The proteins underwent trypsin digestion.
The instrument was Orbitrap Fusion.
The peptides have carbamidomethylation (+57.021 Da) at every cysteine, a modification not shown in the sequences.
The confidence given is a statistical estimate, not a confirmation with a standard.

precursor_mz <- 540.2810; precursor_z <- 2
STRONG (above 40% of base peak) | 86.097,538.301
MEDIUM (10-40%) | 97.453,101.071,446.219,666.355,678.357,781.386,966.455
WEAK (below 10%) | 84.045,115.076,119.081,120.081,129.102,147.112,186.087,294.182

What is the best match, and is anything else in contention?
LGQDGAPFFK [confident, 99%]

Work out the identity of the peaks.
84.05 [immonium Q-NH3], 86.10 [immonium L/I], 101.07 [immonium Q], 120.08 [immonium F], 129.10 [y1-H2O], 147.11 [y1], 186.09 [internal GQ], 294.18 [y2], 446.22 [y8-H2O²⁺], 538.30 [y4], 666.36 [y6], 781.39 [y7], 966.46 [y9]

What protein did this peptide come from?
Uncharacterized protein (CHLRE_02g147500v5, A0A2K3E3N2), residues 151 to 160.

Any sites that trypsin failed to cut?
Zero missed sites.

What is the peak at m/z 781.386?
m/z 781.386 is due to y7, that is, the last 7 residues (DGAPFFK), charge 1+.